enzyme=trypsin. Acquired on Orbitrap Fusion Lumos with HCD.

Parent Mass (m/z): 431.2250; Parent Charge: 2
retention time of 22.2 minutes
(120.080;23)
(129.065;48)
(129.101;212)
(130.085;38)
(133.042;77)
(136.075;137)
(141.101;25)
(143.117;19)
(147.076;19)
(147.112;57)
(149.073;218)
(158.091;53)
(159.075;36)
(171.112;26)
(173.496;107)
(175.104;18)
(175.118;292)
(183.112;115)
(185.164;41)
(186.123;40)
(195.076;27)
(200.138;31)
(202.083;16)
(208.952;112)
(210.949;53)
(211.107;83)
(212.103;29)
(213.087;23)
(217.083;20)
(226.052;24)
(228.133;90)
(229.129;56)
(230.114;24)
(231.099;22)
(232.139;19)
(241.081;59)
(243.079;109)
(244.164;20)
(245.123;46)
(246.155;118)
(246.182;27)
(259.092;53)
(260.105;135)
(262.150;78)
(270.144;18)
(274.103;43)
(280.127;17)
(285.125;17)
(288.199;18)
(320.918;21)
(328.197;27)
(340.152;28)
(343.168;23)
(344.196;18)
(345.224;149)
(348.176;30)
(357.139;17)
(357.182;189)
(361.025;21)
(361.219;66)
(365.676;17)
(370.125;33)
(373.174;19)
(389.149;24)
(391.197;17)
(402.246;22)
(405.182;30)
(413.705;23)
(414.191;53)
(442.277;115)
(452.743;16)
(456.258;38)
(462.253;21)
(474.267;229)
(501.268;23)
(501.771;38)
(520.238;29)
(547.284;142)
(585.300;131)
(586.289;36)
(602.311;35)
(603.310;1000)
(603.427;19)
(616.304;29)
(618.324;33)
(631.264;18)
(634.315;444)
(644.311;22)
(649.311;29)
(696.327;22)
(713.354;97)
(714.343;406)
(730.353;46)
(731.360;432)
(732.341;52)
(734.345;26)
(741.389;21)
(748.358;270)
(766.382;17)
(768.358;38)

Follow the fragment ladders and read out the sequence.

With a charge of 2+, the precursor at m/z 431.2250 amounts to 860.435 Da as a neutral molecule.

We read the y series from the C-terminus, starting from water plus a proton (19.018):
y1 175.118: +156.100 = R
y2 262.150: +87.032 = S
y3 361.219: +99.069 = V
y? 547.284: +186.065 = a gap consistent with W, or A + D, or E + G
y? 634.315: +87.031 = S
y? 748.358: +114.043 = N
How far from the last y ion to MH+? 113.08 = L/I

Combined: LNS<gap 186.065>VSR. These steps give only the mass of each gap. Mass does not tell L from I, so L stands for either.

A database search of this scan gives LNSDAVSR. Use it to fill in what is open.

Gap 186.065 -> DA (186.064)
Its calculated mass is 860.435 Da, and the precursor gives 860.435.

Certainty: confident, 99%
Peak labels: 175.118 [y1 +R], 262.150 [y2 +S], 361.219 [y3 +V], 547.284 [y5 +DA], 634.315 [y6 +S], 748.358 [y7 +N], 228.133 [b2 +LN], 158.091 [y1-NH3], 245.123 [y2-NH3], 344.196 [y3-NH3], 616.304 [y6-H2O], 730.353 [y7-H2O], 365.676 [y7-H2O 2+], 211.107 [b2-NH3], 200.138 [a2], 274.103 [int. SDA], 373.174 [int. SDAV]
Likely co-fragmented peptide: MQEEVAR, charge 2, m/z 431.71; its peaks: 246.155 [y2], 260.105 [b2], 345.224 [y3], 389.149 [b3], 474.267 [y4], 603.310 [y5]